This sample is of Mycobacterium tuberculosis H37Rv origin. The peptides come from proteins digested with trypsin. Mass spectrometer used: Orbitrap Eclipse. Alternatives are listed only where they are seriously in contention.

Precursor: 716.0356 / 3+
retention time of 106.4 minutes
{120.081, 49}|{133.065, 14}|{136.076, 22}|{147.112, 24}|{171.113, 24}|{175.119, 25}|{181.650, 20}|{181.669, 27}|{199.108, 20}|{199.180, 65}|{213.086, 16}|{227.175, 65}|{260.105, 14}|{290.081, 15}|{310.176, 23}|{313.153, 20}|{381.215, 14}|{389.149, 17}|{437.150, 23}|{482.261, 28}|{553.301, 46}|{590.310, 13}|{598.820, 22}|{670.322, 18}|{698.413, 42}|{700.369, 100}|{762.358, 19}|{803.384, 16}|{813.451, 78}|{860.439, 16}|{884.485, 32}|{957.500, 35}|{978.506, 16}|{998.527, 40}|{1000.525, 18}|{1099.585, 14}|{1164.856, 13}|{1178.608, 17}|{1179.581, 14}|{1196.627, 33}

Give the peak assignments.
147.112 y1 | 310.176 y2 | 381.215 y3 | 482.261 y4 | 553.301 y5 | 700.369 y6 | 813.451 y7 | 884.485 y8 | 998.527 y9 | 1099.585 y10 | 1196.627 y11 | 598.820 y11++ | 227.175 b2 | 1178.608 y11-H2O | 590.310 y11-NH3++ | 199.180 a2 | 171.113 int(TP-CO) | 199.108 int(TP) | 260.105 int(VC(+57.02)) | 290.081 int(C(+57.02)E) | 313.153 int(PTN) | 389.149 int(VC(+57.02)E) | 437.150 int(C(+57.02)EF) | 120.081 imm(F) | 136.076 imm(Y)

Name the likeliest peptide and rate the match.
LLVC(+57.02)EFSTPTNALFATAYK
ID confidence: very high, 99%